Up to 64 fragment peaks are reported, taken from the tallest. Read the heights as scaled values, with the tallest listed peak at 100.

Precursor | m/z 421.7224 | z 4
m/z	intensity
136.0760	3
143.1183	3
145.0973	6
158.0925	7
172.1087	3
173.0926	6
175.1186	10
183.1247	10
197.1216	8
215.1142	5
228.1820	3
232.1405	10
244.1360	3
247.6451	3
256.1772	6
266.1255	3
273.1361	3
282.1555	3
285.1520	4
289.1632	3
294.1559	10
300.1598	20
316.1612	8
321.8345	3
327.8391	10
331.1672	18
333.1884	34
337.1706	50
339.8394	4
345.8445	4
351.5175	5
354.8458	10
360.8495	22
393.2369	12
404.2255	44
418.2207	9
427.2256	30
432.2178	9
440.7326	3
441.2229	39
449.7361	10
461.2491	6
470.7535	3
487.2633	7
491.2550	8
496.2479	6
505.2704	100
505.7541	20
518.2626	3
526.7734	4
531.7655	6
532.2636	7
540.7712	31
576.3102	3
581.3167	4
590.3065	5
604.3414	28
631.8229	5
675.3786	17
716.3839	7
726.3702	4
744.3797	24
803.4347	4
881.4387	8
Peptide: RVHTSYHQAVTATGR
How sure: 99%
Formula: C71H114N26O22 | From protein: DNA polymerase I (polA, A0A6L9JLA7) | Location: 655-669 | Organism: Photorhabdus laumondii | Neutral mass: 1682.860 Da
Assigned peaks: y1 = 175.1186; y2 = 232.1405; y3 = 333.1884; y4 = 404.2255; y5 = 505.2704; y6 = 604.3414; y7 = 675.3786; y8 = 803.4347; y9^2+ = 470.7535; b2 = 256.1772; b3 = 393.2369; b3^2+ = 197.1216; b4^2+ = 247.6451; b5 = 581.3167; b6 = 744.3797; b7 = 881.4387; b7^2+ = 441.2229; b8^3+ = 337.1706; b9^2+ = 540.7712; b9^3+ = 360.8495; b10^2+ = 590.3065; y1-NH3 = 158.0925; y2-NH3 = 215.1142; y3-NH3 = 316.1612; y5-H2O = 487.2633; y5-H2O^2+ = 244.1360; b5-H2O^2+ = 282.1555; b6-H2O = 726.3702; b7-H2O^2+ = 432.2178; b8-H2O^2+ = 496.2479; b9-H2O^2+ = 531.7655; b11-H2O^2+ = 631.8229; a2 = 228.1820; a6 = 716.3839; internal-TA-CO = 145.0973; internal-TA = 173.0926; internal-HQ = 266.1255; internal-TATG = 331.1672; imm Y = 136.0760; b9-H2O^2+ iso1 = 532.2636

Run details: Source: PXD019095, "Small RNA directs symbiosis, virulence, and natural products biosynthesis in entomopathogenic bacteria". Sample source (organism): Photorhabdus laumondii. Cleaved with trypsin. Tandem mass spectra were obtained on Q Exactive.